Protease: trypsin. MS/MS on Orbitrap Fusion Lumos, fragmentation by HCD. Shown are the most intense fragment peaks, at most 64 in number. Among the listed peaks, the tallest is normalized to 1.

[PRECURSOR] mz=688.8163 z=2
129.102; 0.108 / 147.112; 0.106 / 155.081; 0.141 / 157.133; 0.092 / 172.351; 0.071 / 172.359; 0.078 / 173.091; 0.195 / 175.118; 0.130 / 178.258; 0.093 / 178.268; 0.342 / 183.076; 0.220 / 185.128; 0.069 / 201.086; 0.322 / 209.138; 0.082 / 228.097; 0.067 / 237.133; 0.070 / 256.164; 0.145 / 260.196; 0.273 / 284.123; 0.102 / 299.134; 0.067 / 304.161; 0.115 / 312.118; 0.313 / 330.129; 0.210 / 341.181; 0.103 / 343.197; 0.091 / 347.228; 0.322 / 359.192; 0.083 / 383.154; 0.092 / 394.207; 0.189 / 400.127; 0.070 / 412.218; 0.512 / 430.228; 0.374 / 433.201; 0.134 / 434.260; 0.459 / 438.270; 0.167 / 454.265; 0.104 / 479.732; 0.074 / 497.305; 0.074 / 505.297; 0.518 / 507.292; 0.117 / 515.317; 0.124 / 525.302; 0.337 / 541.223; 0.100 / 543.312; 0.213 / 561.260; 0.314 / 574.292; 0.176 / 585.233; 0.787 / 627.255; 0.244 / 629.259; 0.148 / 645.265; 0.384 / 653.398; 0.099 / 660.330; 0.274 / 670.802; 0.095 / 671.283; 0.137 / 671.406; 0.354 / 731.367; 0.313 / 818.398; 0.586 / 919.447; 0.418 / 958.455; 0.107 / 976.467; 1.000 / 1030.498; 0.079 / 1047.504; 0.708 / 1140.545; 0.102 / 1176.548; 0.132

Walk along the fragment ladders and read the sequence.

Since the precursor at m/z 688.8163 has charge 2+, its neutral mass is 1375.618 Da.

The y ions, taken from the C-terminus, build up from water plus a proton (19.018):
y1 175.118: +156.100 = R
y2 304.161: +129.043 = E
y3 433.201: +129.040 = E
y4 561.260: +128.059 = Q
y5 660.330: +99.070 = V
y6 731.367: +71.037 = A
y7 818.398: +87.031 = S
y8 919.447: +101.049 = T
y9 976.467: +57.020 = G
y10 1047.504: +71.037 = A
y11 1176.548: +129.044 = E
From: last y ion; to: whole peptide (MH+); difference: 200.08 = a gap, perhaps A + E

Reading the b ions from the N-terminus, with a proton (1.007) as the start:
b2 201.086: +200.079 = a gap, perhaps A + E
b3 330.129: +129.043 = E

That gives [200.079]EAGTSAVQEER; these steps do not settle the rest.

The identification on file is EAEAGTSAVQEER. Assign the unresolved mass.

200.079: EA, 200.080 by calculation
Its calculated mass is 1375.622 Da, and the precursor gives 1375.618.

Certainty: firm, 99%
Matched peaks: 175.12 (y1+); 304.16 (y2+); 433.20 (y3+); 561.26 (y4+); 660.33 (y5+); 731.37 (y6+); 818.40 (y7+); 919.45 (y8+); 976.47 (y9+); 1047.50 (y10+); 1176.55 (y11+); 201.09 (b2+); 330.13 (b3+); 958.46 (y9-H2O+); 479.73 (y9-H2O++); 183.08 (b2-H2O+); 312.12 (b3-H2O+); 383.15 (b4-H2O+); 541.22 (b6-H2O+); 173.09 (a2+); 359.19 (internal TSAV)